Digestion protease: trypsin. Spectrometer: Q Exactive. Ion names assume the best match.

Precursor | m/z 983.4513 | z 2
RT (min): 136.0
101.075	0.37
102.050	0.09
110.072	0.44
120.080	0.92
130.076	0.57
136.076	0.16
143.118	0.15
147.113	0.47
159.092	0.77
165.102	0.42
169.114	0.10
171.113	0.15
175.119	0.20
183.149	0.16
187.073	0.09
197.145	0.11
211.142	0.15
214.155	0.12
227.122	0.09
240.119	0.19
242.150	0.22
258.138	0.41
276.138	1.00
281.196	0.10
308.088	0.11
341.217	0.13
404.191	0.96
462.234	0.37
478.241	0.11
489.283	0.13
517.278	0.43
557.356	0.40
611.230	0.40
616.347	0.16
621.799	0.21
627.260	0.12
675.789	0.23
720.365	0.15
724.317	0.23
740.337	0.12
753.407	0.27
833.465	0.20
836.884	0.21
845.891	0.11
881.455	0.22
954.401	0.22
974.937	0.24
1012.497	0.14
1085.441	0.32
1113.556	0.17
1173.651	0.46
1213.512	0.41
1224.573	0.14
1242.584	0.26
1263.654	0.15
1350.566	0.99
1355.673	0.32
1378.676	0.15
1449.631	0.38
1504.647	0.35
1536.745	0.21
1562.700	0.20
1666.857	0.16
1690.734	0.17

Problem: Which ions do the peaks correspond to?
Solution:
  147.113 y1
  462.234 y3
  611.230 y4
  724.317 y5
  954.401 y7
  1085.441 y8
  1213.512 y9
  1350.566 y10
  675.789 y10^2
  1449.631 y11
  1562.700 y12
  276.138 b2
  404.191 b3
  517.278 b4
  616.347 b5
  753.407 b6
  881.455 b7
  1012.497 b8
  1113.556 b9
  1242.584 b10
  621.799 b10^2
  1355.673 b11
  1504.647 b12
  1690.734 b13
  845.891 b13^2
  1224.573 b10-18
  836.884 b13-18^2
  489.283 a4
  974.937 precursor-17^2
  214.155 internal-QL-28
  242.150 internal-QL
  341.217 internal-QLV
  110.072 immonium H
  120.080 immonium F
  159.092 immonium W

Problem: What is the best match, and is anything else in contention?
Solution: FQQLVHQMTELC[+45.9877]WEK
Confidence in the match: almost certain